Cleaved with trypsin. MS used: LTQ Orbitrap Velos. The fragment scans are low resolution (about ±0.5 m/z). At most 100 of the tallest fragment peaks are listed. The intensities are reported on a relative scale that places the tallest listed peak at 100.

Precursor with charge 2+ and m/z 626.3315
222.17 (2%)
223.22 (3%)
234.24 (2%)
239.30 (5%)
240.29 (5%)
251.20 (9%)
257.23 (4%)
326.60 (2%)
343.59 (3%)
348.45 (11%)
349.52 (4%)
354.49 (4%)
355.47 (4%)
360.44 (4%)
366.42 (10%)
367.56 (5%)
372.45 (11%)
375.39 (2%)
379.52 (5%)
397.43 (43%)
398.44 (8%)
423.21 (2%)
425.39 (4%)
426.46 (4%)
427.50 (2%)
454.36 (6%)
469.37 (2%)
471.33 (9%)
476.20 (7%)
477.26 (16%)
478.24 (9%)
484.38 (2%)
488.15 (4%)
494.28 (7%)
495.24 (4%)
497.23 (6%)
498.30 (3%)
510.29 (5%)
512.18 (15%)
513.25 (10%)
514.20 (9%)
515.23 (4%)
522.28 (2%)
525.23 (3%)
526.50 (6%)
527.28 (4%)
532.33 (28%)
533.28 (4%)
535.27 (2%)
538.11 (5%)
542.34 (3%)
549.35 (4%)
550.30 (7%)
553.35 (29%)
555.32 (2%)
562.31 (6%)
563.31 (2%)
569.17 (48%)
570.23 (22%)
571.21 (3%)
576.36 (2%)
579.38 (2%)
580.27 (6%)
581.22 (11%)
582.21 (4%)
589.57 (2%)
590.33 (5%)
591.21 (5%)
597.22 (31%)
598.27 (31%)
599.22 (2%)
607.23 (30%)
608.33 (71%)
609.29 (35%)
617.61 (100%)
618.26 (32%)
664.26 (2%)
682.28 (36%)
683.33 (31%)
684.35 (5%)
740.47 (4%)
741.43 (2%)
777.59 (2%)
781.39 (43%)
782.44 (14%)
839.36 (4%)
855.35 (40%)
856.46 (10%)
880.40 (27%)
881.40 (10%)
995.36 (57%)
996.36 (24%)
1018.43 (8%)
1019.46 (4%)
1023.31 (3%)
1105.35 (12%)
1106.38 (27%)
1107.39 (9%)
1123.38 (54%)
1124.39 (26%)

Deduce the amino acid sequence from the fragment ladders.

The precursor is at m/z 626.3315, its charge is 2+, and its neutral mass is 1250.648 Da.

Start at 19.018 (water plus a proton) and follow the y series from the C-terminus:
y ion 512.18: +493.16 = residues not identified by this step
y ion 569.17: +56.99 = G
y ion 682.28: +113.11 = L/I
y ion 781.39: +99.11 = V
y ion 880.40: +99.01 = V
y ion 995.36: +114.96 = D
y ion 1123.38: +128.02 = K/Q
From the last y ion to the whole peptide (MH+): 128.28 = K/Q

b series, reading in from the N-terminus, initial value a proton (1.007):
b2 257.23: +256.22 = tentatively K/Q + K/Q
b4 471.33: +214.10 = perhaps D + V, or L/I + T (order unknown)
b ion 740.47: +269.14 = perhaps L/I + R (order unknown)
b ion 855.35: +114.88 = D
b ion 1018.43: +163.08 = Y
Beyond the last b ion, up to the whole peptide (MH+, less water): 215.22 = perhaps K/Q + S, or N + T (order unknown)

Sequence with mass gaps: (K/Q)(K/Q)DVVLGDY[gap 215.22]. Any L could be I.

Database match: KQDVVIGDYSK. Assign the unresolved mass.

Gap 215.22 -> SK (215.127)
Peptide mass: 1250.651 Da (calculated).

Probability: 99%
Peak identities: b(2) (257.23), b(4) (471.33), y(4) (512.18), y(5) (569.17), p-H2O^2 (617.61), p-NH3^2 (618.26), y(6)-H2O (664.26), y(6) (682.28), b(7) (740.47), b(7) 13C (741.43), y(7) (781.39), y(7) 13C (782.44), b(8) (855.35), b(8) 13C (856.46), y(8) (880.40), y(8) 13C (881.40), y(9) (995.36), y(9) 13C (996.36), b(9) (1018.43), b(9) 13C (1019.46), y(10)-NH3 (1106.38), y(10)-NH3 13C (1107.39), y(10) (1123.38), y(10) 13C (1124.39)